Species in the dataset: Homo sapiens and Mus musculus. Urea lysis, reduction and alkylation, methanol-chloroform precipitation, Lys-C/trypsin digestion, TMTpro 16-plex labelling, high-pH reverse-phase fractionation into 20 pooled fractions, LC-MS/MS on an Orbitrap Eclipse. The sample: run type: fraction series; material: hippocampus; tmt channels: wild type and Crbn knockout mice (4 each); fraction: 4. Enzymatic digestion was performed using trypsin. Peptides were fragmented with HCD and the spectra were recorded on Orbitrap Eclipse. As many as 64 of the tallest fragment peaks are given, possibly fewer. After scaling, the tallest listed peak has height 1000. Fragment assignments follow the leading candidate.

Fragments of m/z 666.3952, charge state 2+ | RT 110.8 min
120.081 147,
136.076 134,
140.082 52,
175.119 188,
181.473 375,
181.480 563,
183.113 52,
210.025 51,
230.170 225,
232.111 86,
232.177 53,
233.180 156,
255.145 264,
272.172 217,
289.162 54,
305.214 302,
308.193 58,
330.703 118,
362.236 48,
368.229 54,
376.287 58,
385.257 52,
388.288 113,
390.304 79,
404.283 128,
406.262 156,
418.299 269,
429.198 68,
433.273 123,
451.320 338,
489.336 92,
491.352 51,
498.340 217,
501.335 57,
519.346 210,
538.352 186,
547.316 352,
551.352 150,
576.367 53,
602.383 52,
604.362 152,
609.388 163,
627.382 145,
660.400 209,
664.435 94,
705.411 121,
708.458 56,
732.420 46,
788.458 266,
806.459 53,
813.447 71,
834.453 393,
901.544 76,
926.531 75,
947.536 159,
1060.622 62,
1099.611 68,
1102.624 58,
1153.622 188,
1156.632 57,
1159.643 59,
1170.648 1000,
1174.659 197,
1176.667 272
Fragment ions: {"y1 +R": 175.119, "y2 +P": 272.172, "y3 +L": 385.257, "y4 +L": 498.340, "y5 +E": 627.382, "y7 +GE": 813.447, "y8 +L": 926.531, "b1 +[TMTpro]-T": 406.262, "b2 +L": 519.346, "b3 +G": 576.367, "b4 +E": 705.411, "b5 +E": 834.453, "b6 +L": 947.536, "b7 +L": 1060.622, "y2-NH3": 255.145, "y3-NH3": 368.229, "b2-H2O": 501.335, "a2": 491.352, "a5": 806.459, "internal LGEE": 429.198, "tag ion": 305.214}
Sequence: [TMTpro]-TLGEELLPR, firm
Formula: C53[13C]7H103N13[15N]2O18; Calculated mass: 1330.7781 Da; Precursor error: -1.7 ppm; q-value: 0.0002; Protein: Huntingtin-interacting protein 1 (Hip1, Q8VD75); Observed mass: 1330.776 Da; Residues whose order the peaks leave open: none